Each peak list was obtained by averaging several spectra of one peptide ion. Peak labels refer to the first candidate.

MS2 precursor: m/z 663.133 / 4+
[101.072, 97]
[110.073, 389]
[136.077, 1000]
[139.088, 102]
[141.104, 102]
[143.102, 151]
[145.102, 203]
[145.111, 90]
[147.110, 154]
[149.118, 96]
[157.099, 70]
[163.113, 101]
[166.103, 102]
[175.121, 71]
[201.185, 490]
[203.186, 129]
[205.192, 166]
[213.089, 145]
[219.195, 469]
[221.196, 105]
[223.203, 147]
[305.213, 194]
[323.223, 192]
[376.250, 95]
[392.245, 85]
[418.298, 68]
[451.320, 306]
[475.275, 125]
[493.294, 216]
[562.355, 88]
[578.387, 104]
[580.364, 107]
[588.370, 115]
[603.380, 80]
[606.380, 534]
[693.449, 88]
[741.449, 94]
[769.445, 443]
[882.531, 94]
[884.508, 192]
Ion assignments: 451.320 is y1, 580.364 is y2, 693.449 is y3, 884.508 is y10++, 392.245 is b1, 493.294 is b2, 606.380 is b3, 769.445 is b4, 882.531 is b5, 562.355 is y2-H2O, 588.370 is b3-H2O, 578.387 is a3, 741.449 is a4, 213.089 is int. PD, 136.077 is imm Y, 305.213 is tag ion
Peptide candidates:
  [iTRAQ8plex]-STLYLPDTAK[iTRAQ8plex]EELEK[iTRAQ8plex] (confidence 0.99)
Modified residues: an iTRAQ 8-plex tag on the N-terminus, an iTRAQ 8-plex tag on K10 and an iTRAQ 8-plex tag on K15; Formula: C98[13C]21H197N26[15N]3O37; Calculated mass: 2648.5041 Da; Intensity explained: 50%; Backbone bonds with an ion: 8 of 14; Protein match: Galactofuranose-binding protein YtfQ (ytfQ, P39325); Residues whose order the peaks leave open: P6-E12

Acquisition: Origin (species): Escherichia coli. MS2 fragmentation method: HCD.